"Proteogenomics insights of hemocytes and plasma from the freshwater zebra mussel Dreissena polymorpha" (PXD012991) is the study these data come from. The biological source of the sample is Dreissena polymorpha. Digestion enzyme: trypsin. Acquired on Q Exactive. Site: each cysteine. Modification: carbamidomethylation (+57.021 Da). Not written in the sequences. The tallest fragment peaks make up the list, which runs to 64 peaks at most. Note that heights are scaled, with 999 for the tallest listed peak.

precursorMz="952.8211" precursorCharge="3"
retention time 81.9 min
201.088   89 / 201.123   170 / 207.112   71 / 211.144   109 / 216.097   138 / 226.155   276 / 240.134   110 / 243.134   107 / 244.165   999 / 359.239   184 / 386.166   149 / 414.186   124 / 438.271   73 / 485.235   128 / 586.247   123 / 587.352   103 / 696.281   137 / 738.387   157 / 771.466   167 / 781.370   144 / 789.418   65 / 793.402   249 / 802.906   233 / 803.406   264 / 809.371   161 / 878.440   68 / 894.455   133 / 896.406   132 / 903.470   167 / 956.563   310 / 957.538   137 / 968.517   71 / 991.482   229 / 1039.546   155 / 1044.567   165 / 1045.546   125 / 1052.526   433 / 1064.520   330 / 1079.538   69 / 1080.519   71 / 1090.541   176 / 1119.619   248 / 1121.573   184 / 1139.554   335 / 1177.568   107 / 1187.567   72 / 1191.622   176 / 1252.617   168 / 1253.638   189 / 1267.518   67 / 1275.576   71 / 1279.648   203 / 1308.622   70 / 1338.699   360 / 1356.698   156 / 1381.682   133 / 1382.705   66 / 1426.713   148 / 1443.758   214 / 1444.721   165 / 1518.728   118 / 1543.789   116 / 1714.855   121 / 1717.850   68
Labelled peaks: 244.165 (y2 +PK); 1052.526 (y9); 1139.554 (y10 +S); 1252.617 (y11 +L); 1381.682 (y12 +E); 1518.728 (y13 +H); 1279.648 (y21^2); 1044.567 (b9); 1191.622 (b10 +F); 1338.699 (b11 +F); 738.387 (b12^2 +H); 802.906 (b13^2 +E); 226.155 (y2-H2O); 894.455 (b15-NH3^2); 696.281 (int. PGSCFF); 803.406 (b13^2+i)
Interpretation: KIGVEQELFFFHELSPGSCFFLPK
Certainty: fairly high, 90%
PTMs: only the fixed ones | Molecular formula: C137H198N30O35S | Intensity explained: 40% | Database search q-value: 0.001 | From protein: threonine--tRNA ligase (DPMN_048285, A0A9D4DAY6) | Residues: 299-322